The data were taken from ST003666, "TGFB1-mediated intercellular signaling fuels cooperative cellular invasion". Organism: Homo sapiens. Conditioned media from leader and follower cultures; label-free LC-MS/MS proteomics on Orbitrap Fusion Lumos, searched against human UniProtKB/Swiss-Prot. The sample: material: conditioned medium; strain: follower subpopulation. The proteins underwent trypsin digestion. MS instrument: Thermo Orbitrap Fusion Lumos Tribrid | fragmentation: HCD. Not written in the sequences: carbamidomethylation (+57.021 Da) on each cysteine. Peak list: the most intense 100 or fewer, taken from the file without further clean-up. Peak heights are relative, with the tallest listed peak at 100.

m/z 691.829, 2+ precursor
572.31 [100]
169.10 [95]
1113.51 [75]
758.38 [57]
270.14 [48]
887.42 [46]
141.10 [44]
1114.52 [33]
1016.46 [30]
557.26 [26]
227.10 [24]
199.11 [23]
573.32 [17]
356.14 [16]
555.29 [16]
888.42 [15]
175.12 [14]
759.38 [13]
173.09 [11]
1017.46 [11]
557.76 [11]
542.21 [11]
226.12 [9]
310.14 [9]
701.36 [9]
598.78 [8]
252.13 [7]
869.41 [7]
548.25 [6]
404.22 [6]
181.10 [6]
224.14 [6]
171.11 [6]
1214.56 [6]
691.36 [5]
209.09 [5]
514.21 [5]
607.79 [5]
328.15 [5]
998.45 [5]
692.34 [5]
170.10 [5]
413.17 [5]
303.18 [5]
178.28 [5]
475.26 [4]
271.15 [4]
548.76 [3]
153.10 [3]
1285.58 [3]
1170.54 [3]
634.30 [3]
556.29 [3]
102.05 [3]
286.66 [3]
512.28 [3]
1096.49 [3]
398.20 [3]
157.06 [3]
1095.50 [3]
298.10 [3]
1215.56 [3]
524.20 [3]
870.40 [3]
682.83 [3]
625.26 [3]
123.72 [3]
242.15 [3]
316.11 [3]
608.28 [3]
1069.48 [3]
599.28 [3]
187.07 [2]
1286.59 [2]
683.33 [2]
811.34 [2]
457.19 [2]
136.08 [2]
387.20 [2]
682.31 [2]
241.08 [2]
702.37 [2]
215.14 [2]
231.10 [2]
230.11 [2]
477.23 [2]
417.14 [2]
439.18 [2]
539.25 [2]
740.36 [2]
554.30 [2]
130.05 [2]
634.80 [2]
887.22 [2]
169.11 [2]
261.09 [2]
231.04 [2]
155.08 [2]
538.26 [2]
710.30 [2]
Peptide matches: {"PATPEEGEPATQR": "99%"}
Modified residues: none; Elemental formula: C57H91N17O23; Monoisotopic mass: 1381.6474 Da; Cleavages seen: 11 of 12; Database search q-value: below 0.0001; Precursor neutral mass: 1381.643 Da; Order taken from the database: P1-A2
Annotation:
y1: 175.12
y2: 303.18
y3: 404.22
y4: 475.26
y5: 572.31
y6: 701.36
y7: 758.38
y8: 887.42
y9: 1016.46
y10: 1113.51
y10++: 557.26
y11: 1214.56
y11++: 607.79
b2: 169.10
b3: 270.14
b7: 682.31
b8: 811.34
y3-NH3: 387.20
y5-H2O: 554.30
y5-NH3: 555.29
y7-H2O: 740.36
y8-H2O: 869.41
y9-H2O: 998.45
y10-H2O: 1095.50
y10-NH3: 1096.49
y10-H2O++: 548.25
y11-H2O++: 598.78
y12-H2O++: 634.30
b3-H2O: 252.13
a2: 141.10
a3: 242.15
p-H2O++: 682.83
int AT-H2O: 155.08
int TP-CO: 171.11
int AT: 173.09
int TP-H2O: 181.10
int EG: 187.07
int TP: 199.11
int PE-H2O: 209.09
int PE: 227.10
int TQ: 230.11
int EEG-H2O: 298.10
int TPE-H2O: 310.14
int EEG: 316.11
int TPE: 328.15
int PEE: 356.14
int PATQ: 398.20
int PEEG: 413.17
int TPEE: 457.19
int PEEGE: 542.21
Imm-E: 102.05
b2 isotope: 170.10
b3 isotope: 271.15
y10-H2O++ isotope: 548.76
y5-NH3 isotope: 556.29
y10++ isotope: 557.76
y5 isotope: 573.32
y11-H2O++ isotope: 599.28
y12-H2O++ isotope: 634.80
p-H2O++ isotope: 683.33
y7 isotope: 759.38
y8-H2O isotope: 870.40
y8 isotope: 888.42
y9 isotope: 1017.46
y10 isotope: 1114.52
y11 isotope: 1215.56